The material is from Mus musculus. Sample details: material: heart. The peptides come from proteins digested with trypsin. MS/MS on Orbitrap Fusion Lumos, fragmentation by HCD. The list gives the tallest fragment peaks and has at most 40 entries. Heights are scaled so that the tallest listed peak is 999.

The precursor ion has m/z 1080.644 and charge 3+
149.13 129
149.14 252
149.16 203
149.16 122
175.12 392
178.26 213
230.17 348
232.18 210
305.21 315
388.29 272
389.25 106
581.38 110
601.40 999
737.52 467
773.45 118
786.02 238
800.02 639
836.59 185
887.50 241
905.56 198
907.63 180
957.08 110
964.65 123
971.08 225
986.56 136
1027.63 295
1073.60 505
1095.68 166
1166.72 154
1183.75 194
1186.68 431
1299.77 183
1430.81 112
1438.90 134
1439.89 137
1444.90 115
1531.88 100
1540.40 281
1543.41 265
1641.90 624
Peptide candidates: {"[TMTpro]-K[TMTpro]VAGMAK[TMTpro]PNMIISVNGDLVTIR": "99%"}
Theoretical neutral mass: 3238.9079 Da
Intensity explained: 66%
Cleavages seen: 17 of 21
Taxon: Mus musculus
Observed mass: 3238.910 Da
Residues the ladder does not order: P8-N9, G16-D17, L18-V19, T20-I21
Peak annotations: 175.12 (y1 +R) | 389.25 (y3 +TI) | 601.40 (y5 +LV) | 773.45 (y7 +GD) | 887.50 (y8 +N) | 986.56 (y9 +V) | 1073.60 (y10 +S) | 1186.68 (y11 +I) | 1299.77 (y12 +I) | 1430.81 (y13 +M) | 1641.90 (y15 +PN) | 737.52 (b1 +[TMTpro]-K[TMTpro]) | 836.59 (b2 +V) | 907.63 (b3 +A) | 964.65 (b4 +G) | 1095.68 (b5 +M) | 1166.72 (b6 +A) | 800.02 (b7++ +K[TMTpro]) | 905.56 (b9++ +PN) | 971.08 (b10++ +M) | 1027.63 (b11++ +I) | 305.21 (tag ion)